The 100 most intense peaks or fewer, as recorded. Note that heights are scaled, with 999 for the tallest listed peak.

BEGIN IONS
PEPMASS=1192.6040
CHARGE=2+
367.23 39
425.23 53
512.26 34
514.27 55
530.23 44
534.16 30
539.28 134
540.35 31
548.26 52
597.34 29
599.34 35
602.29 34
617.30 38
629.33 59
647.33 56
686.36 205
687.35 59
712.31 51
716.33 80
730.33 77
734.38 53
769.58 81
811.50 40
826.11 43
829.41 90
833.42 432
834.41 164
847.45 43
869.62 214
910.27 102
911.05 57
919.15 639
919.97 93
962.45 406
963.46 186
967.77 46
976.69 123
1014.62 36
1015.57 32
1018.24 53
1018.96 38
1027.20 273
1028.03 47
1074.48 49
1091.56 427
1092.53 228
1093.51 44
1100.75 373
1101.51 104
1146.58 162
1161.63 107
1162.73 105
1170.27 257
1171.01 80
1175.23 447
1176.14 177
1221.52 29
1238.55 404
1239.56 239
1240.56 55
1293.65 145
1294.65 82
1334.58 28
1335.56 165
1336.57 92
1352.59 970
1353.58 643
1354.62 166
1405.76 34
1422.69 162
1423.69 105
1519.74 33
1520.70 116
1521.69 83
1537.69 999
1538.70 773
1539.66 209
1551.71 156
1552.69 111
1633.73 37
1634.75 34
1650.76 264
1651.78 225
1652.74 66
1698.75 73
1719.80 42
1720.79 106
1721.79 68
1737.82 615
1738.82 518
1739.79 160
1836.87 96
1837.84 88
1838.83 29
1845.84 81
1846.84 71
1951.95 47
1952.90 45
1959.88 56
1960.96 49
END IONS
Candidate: LAFTDVSIK(cam)NFEEFFNLHR
Estimated probability: 90%
Competing matches: none
Modified residues: carbamidomethylation on K9 | Calculated monoisotopic mass: 2383.1961 Da | Precursor error: -1.1 ppm | Intensity explained: 81% | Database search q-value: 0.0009 | Taxon: Homo sapiens
Assignments:
425.23 y3
539.28 y4
686.36 y5
833.42 y6
962.45 y7
1091.56 y8
1238.55 y9
1352.59 y10
1537.69 y11
769.58 y11²⁺
1650.76 y12
826.11 y12²⁺
1737.82 y13
869.62 y13²⁺
1836.87 y14
919.15 y14²⁺
1951.95 y15
976.69 y15²⁺
1027.20 y16²⁺
1100.75 y17²⁺
548.26 b5
647.33 b6
734.38 b7
847.45 b8
1146.58 b10
1293.65 b11
1422.69 b12
1551.71 b13
1698.75 b14
1845.84 b15
1959.88 b16
1074.48 y8-NH3
1221.52 y9-NH3
1334.58 y10-H2O
1335.56 y10-NH3
1519.74 y11-H2O
1520.70 y11-NH3
1633.73 y12-NH3
1719.80 y13-H2O
1720.79 y13-NH3
530.23 b5-H2O
629.33 b6-H2O
716.33 b7-H2O
829.41 b8-H2O
1014.62 b9-H2O
1405.76 b12-NH3
540.35 y4 iso1
687.35 y5 iso1
834.41 y6 iso1
963.46 y7 iso1
1092.53 y8 iso1
1239.56 y9 iso1
1294.65 b11 iso1
1336.57 y10-NH3 iso1
1353.58 y10 iso1
1423.69 b12 iso1
1521.69 y11-NH3 iso1
1538.70 y11 iso1
1552.69 b13 iso1
1634.75 y12-NH3 iso1
1651.78 y12 iso1
1721.79 y13-NH3 iso1
1738.82 y13 iso1
1837.84 y14 iso1
1846.84 b15 iso1
1952.90 y15 iso1
1960.96 b16 iso1

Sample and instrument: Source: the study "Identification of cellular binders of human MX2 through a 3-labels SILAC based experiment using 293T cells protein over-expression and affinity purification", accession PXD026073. This sample is of Homo sapiens origin. SILAC-labelled 293T cells transfected with tagged constructs; streptavidin affinity purification; pooled samples on SDS-PAGE, in-gel trypsin digestion; nanoLC C18 reversed phase, Orbitrap Velos Pro, data-dependent Top20 CID. Conditions of this sample: strain: 293T; material: cell lysate; extract: streptavidin affinity purification. The protease used was trypsin. What were the spectra measured on? LTQ Orbitrap Velos. Fragments were measured at unit resolution, so match them within 0.5 m/z.